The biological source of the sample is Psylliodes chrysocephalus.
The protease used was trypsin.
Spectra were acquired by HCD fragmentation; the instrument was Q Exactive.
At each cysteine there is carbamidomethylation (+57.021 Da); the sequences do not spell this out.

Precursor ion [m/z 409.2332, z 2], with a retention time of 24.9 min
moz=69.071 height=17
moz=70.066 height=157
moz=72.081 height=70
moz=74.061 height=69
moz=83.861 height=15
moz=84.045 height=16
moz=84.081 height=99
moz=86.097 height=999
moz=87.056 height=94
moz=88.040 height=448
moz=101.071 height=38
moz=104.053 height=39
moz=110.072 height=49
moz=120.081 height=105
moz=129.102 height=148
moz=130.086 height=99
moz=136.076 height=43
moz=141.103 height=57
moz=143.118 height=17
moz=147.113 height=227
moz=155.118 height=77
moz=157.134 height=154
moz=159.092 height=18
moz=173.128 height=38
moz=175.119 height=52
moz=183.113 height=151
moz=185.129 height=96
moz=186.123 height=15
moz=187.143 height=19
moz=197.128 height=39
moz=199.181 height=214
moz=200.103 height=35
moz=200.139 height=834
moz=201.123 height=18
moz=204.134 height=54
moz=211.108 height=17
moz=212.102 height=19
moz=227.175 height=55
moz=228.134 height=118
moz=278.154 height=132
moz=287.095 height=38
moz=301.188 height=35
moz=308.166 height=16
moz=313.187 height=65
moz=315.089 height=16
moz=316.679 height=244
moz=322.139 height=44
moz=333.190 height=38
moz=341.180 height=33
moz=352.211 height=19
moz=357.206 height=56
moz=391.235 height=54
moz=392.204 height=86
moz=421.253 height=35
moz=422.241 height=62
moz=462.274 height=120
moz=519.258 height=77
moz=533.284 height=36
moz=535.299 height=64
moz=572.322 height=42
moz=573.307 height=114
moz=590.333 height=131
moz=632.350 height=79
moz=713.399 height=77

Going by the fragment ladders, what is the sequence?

The 2+ precursor at m/z 409.2332 corresponds to a neutral mass of 816.452 Da.

y series, C-terminal residue first, counted from water plus a proton (19.018):
y1 147.113: +128.095 = K
y2 278.154: +131.041 = M
y3 391.235: +113.081 = L/I
y4 462.274: +71.039 = A
y5 590.333: +128.059 = Q
Step from the final y ion to the whole peptide (MH+): 227.13 = a gap (could be A + R, or L/I + N, or Q + V, in either order)

Result: {227.13}QALMK, incomplete where a mass is shown. L stands for leucine or isoleucine, which have the same mass.

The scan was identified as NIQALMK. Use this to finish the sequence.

NI accounts for the 227.13 gap (calc. 227.127).
Whole peptide: calculated 816.453 Da, measured 816.452.

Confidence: 99%
Fragment matches: 84.045 imm Q-NH3; 84.081 imm K-NH3; 86.097 imm L/I; 87.056 a1; 101.071 imm Q; 104.053 imm M; 129.102 y1-H2O; 130.086 y1-NH3; 147.113 y1; 157.134 int AL-CO; 185.129 int AL; 200.103 int QA; 200.139 a2; 211.108 b2-NH3; 228.134 b2; 278.154 y2; 313.187 int IQA; 352.211 y6^2; 391.235 y3; 462.274 y4; 573.307 y5-NH3; 590.333 y5